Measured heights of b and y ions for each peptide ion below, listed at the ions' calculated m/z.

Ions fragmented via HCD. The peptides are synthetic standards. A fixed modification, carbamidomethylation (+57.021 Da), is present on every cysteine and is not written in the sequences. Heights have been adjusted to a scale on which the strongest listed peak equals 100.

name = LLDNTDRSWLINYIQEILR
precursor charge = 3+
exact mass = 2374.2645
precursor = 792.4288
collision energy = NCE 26
Product m/z    abundance      Annotation
============================================
175.119        14.3           y(1)
227.175        35.9           b(2)
288.203        15.7           y(2)
342.202        4.8            b(3)
386.240        4.5            y(6) 2+
401.287        5.7            y(3)
524.793        5.8            y(8) 2+
530.330        29.9           y(4)
551.270        35.8           b(9) 2+
581.335        6.2            y(9) 2+
607.812        53.8           b(10) 2+
658.388        95.4           y(5)
664.354        27.0           b(11) 2+
721.375        31.7           b(12) 2+
771.472        92.3           y(6)
802.907        40.3           b(13) 2+
909.997        7.0            y(14) 2+
934.536        45.4           y(7)
960.521        5.6            y(15) 2+
1017.542       22.4           y(16) 2+
1048.579       100.0          y(8)
1075.055       69.8           y(17) 2+
1101.532       39.2           b(9)
1161.663       23.1           y(9)
1214.616       64.0           b(10)
1327.700       18.6           b(11)
$$$$

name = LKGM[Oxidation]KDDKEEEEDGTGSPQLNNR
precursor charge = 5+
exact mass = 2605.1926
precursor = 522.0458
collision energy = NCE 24
Product m/z    abundance      Annotation
============================================
175.119        6.9            y(1)
202.106        1.0            y(3) 2+
242.186        2.7            b(2)
258.648        11.5           y(4) 2+
289.162        4.7            y(2)
371.204        98.4           y(6) 2+
402.700        1.1            b(7) 2+
403.205        57.0           y(3)
443.230        3.3            y(8) 2+
483.557        4.9            b(12) 3+
493.754        8.7            y(9) 2+
516.289        100.0          y(4)
540.907        3.6            b(14) 3+
574.589        8.9            b(15) 3+
593.596        21.0           b(16) 3+
595.790        2.2            b(10) 2+
601.610        6.6            y(16) 3+
622.607        48.9           b(17) 3+
639.952        3.0            y(17) 3+
644.347        19.5           y(5)
654.958        4.4            b(18) 3+
678.294        4.2            y(18) 3+
689.365        1.9            b(6)
697.644        4.3            b(19) 3+
724.832        6.9            b(12) 2+
741.400        10.1           y(6)
782.346        3.3            b(13) 2+
810.857        4.4            b(14) 2+
811.368        3.2            b(22) 3+
861.380        3.8            b(15) 2+
889.891        28.7           b(16) 2+
933.407        15.9           b(17) 2+
$$$$

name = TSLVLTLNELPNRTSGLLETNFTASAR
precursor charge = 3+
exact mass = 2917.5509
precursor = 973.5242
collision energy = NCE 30
Product m/z    abundance      Annotation
============================================
175.119        8.8            y(1)
189.087        6.0            b(2)
302.171        27.7           b(3)
333.188        1.3            y(3)
401.239        22.0           b(4)
404.225        1.4            y(4)
505.273        4.1            y(5)
514.324        6.6            b(5)
615.371        4.1            b(6)
652.341        5.0            y(6)
728.455        1.0            b(7)
766.384        7.0            y(7)
812.426        1.1            y(15) 2+
867.432        15.5           y(8)
869.448        1.7            y(16) 2+
905.507        1.5            b(17) 2+
917.974        60.1           y(17) 2+
971.541        5.9            b(9)
974.516        100.0          y(18) 2+
996.474        11.5           y(9)
1039.037       15.2           y(19) 2+
1096.059       43.2           y(20) 2+
1109.559       7.1            y(10)
1152.601       31.1           y(21) 2+
1203.125       52.5           y(22) 2+
1222.643       1.6            y(11)
1259.667       51.2           y(23) 2+
1279.664       4.5            y(12)
1309.201       10.6           y(24) 2+
1365.743       1.6            y(25) 2+
$$$$

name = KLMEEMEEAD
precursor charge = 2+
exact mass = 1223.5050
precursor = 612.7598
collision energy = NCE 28
Product m/z    abundance      Annotation
============================================
134.045        52.3           y(1)
205.082        66.3           y(2)
242.186        5.2            b(2)
334.124        5.8            y(3)
373.227        9.7            b(3)
446.201        9.5            b(7) 2+
463.167        3.1            y(4)
502.269        8.6            b(4)
510.722        8.6            b(8) 2+
546.241        2.4            b(9) 2+
594.208        2.0            y(5)
631.312        21.4           b(5)
762.352        34.4           b(6)
852.293        1.4            y(7)
891.395        56.8           b(7)
1020.438       100.0          b(8)
1091.475       19.5           b(9)
$$$$

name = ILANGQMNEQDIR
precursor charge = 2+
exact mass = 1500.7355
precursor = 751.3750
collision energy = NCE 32
Product m/z    abundance      Annotation
============================================
175.119        25.6           y(1)
227.175        74.6           b(2)
288.203        100.0          y(2)
298.213        11.9           b(3)
403.230        12.6           y(3)
412.255        4.1            b(4)
469.277        5.0            b(5)
531.289        20.8           y(4)
638.291        1.8            y(11) 2+
660.331        19.1           y(5)
774.374        55.1           y(6)
905.415        79.8           y(7)
1033.473       19.8           y(8)
1090.495       58.7           y(9)
1204.537       54.2           y(10)
1275.575       92.3           y(11)
$$$$